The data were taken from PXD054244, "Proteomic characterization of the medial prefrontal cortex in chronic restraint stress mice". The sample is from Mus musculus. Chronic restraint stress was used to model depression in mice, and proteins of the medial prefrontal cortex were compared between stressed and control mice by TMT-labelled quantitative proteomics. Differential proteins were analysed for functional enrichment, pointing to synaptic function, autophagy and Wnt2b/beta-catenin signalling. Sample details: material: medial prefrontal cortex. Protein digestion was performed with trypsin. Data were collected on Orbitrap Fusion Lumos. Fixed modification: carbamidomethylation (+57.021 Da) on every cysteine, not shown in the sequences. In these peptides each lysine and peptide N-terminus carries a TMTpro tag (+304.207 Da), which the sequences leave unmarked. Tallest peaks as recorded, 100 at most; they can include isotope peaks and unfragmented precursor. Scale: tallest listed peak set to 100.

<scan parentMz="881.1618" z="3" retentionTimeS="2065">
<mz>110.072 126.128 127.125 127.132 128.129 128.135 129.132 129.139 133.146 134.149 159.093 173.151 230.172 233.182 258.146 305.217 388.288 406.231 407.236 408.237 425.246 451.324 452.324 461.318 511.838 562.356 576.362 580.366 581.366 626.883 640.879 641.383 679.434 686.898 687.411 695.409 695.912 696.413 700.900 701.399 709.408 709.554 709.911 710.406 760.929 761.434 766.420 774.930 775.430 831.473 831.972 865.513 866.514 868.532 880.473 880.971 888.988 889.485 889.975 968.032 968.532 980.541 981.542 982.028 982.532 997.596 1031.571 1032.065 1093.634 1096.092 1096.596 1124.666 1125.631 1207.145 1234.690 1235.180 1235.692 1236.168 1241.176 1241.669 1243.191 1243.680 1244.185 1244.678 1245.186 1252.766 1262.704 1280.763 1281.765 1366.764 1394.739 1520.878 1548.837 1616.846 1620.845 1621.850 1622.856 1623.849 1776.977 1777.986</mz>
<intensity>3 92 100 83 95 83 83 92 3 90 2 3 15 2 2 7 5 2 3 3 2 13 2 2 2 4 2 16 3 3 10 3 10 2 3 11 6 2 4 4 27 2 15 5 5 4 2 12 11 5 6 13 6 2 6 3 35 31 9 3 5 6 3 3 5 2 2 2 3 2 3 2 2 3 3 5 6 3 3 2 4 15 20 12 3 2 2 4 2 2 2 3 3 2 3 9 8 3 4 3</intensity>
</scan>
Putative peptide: RKEEEHMIDWVEK [0.99]
Elemental formula: C99[13C]21H192N24[15N]6O33S; Precursor mass error: +4.6 ppm; Intensity explained: 82%; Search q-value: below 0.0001; Source protein: ATP synthase peripheral stalk subunit b, mitochondrial (Atp5pb, Q9CQQ7); Protein's organism: Mus musculus; Measured neutral mass: 2640.464 Da
What each peak is:
m/z 110.07: immonium H
m/z 126.13: reporter
m/z 127.13: reporter
m/z 127.13: reporter
m/z 128.13: reporter
m/z 128.14: reporter
m/z 129.13: reporter
m/z 129.14: reporter
m/z 133.15: reporter
m/z 134.15: reporter
m/z 159.09: immonium W
m/z 305.22: cleaved tag
m/z 451.32: y1
m/z 452.32: y1 13C
m/z 461.32: b1
m/z 511.84: b3++
m/z 562.36: y2-H2O
m/z 576.36: b4++
m/z 580.37: y2
m/z 581.37: y2 13C
m/z 640.88: b5++
m/z 641.38: b5++ 13C
m/z 679.43: y3
m/z 700.90: b6-NH3++
m/z 701.40: b6-NH3++ 13C
m/z 709.41: b6++
m/z 709.91: b6++ 13C
m/z 766.42: b7-NH3++
m/z 774.93: b7++
m/z 775.43: b7++ 13C
m/z 831.47: b8++
m/z 831.97: b8++ 13C
m/z 865.51: y4
m/z 866.51: y4 13C
m/z 888.99: b9++
m/z 889.49: b9++ 13C
m/z 980.54: y5
m/z 981.54: y5 13C
m/z 982.03: b10++
m/z 982.53: b10++ 13C
m/z 1031.57: b11++
m/z 1032.07: b11++ 13C
m/z 1093.63: y6
m/z 1096.09: b12++
m/z 1096.60: b12++ 13C
m/z 1252.77: a5
m/z 1280.76: b5
m/z 1281.77: b5 13C
m/z 1548.84: b7
m/z 1776.98: b9
m/z 1777.99: b9 13C